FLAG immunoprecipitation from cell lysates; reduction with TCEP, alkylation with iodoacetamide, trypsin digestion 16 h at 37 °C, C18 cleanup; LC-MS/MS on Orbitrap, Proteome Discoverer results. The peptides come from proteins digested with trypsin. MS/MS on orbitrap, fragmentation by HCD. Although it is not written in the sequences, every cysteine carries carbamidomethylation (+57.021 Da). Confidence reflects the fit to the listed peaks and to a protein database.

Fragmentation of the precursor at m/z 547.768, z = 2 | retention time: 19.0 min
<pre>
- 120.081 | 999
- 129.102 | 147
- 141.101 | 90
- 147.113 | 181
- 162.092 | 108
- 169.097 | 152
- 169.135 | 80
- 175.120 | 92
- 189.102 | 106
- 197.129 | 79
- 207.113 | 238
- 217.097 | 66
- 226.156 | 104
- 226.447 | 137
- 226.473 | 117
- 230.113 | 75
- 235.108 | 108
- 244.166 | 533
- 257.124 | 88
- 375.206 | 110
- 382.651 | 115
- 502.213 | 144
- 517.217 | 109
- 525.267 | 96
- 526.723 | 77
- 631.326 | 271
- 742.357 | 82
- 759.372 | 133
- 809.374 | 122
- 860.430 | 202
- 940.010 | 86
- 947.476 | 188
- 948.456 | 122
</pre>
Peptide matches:
1) FSTQNAAMPK (99%)
Formula: C47H75N13O15S
Calculated mass: 1093.5226 Da
Share of listed intensity explained: 60%
Measured neutral mass: 1093.521 Da
Peak labels: y1+ +K (147.113), y2+ +P (244.166), y3+ +M (375.206), y6+ +NAA (631.326), y8+ +TQ (860.430), b2+ +FS (235.108), y1-H2O+ (129.102), y2-H2O+ (226.156), y7-NH3+ (742.357), b2-H2O+ (217.097), a2+ (207.113), TQ internal (230.113), NAA internal (257.124), F immonium (120.081)